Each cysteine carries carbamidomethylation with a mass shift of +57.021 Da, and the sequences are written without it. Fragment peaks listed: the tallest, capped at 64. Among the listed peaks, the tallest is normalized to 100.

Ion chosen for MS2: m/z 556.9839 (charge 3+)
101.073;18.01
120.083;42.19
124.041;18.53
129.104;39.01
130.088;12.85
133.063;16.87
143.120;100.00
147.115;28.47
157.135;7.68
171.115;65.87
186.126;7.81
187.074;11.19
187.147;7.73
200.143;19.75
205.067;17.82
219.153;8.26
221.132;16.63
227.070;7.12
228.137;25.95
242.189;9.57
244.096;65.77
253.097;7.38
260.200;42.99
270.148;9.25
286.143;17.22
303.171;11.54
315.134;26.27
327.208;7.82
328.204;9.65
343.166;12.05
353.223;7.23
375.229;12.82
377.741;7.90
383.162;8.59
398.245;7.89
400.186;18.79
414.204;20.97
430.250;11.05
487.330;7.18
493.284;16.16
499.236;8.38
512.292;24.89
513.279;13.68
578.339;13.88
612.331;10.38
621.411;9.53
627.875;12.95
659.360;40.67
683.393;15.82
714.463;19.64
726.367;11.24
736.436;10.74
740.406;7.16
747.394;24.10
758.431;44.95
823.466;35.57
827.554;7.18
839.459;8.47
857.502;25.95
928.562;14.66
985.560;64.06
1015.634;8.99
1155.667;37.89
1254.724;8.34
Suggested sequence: GM[+15.9949]IKPGFVSDFTILK
Confidence: probable
Elemental formula: C78H125N17O21S | Calculated mass: 1667.8957 Da | Precursor error: +20.5 ppm | Intensity explained: 23% | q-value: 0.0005 | Measured neutral mass: 1667.930 Da | Order taken from the database: G1-M2, I3-F7, F11-T12
Assignments: y2 260.200 | immonium F 120.083 | y1-H2O 129.104 | y7 823.466 | y1 147.115 | b7 747.394 | b2 205.067 | b7-CH4SO 683.393 | y1-NH3 130.088 | y6 736.436 | y2-H2O 242.189 | y5 621.411 | y3++ 187.147
Another precursor seems to contribute: VADQVGIGAVVFHDLK (3+, m/z 556.64): b2 171.115 | b3 286.143 | y3 375.229 | b4 414.204 | y4 512.292 | y5 659.360 | b8 740.406 | y6 758.431 | y7 857.502 | y9 985.560 | y11 1155.667

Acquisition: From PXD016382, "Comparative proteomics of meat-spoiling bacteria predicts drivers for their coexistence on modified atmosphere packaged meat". Sample conditions: material: bacterial cells; medium: meat simulation medium; time: exponential growth phase. Peptides were generated by digestion with trypsin. Acquisition: HCD on Q Exactive HF-X.